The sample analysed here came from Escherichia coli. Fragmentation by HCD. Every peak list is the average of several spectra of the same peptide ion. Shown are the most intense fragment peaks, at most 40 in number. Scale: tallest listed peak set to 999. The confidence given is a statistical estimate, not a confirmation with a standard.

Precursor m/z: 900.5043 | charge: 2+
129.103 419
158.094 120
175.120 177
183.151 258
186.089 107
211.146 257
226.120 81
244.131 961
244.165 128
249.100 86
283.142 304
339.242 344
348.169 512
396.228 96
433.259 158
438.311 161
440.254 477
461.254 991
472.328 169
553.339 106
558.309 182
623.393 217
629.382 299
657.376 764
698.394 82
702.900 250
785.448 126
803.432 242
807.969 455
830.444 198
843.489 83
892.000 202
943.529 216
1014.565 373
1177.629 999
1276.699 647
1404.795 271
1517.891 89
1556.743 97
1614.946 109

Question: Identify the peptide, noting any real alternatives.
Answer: NAPIKVYALNEDLIAR
Est. probability: 99%
Other contenders: none found

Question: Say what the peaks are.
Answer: y1 = 175.120; y4 = 472.328; y7 = 830.444; y8 = 943.529; y9 = 1014.565; y10 = 1177.629; y11 = 1276.699; y12 = 1404.795; y12²⁺ = 702.900; y13 = 1517.891; y14 = 1614.946; y14²⁺ = 807.969; y15²⁺ = 843.489; b2 = 186.089; b3 = 283.142; b4 = 396.228; b6 = 623.393; y6-H2O = 698.394; a2 = 158.094; p-NH3²⁺ = 892.000; internal-PI-CO = 183.151; internal-PI = 211.146; internal-PIK = 339.242; internal-PIKV = 438.311

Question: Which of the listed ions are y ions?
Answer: y1, y4, y7, y8, y9, y10, y11, y12, y13, y14 and y15.

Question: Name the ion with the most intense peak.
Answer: Ion y10 is the peak at m/z 1177.629: the last 10 residues (YALNEDLIAR), charge 1+.

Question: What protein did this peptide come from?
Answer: Protein TusB (tusB, P45530), residues 49 to 64.

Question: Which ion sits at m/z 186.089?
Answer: The annotation at m/z 186.089 is b2, which stands for the first 2 residues (NA), charge 1+.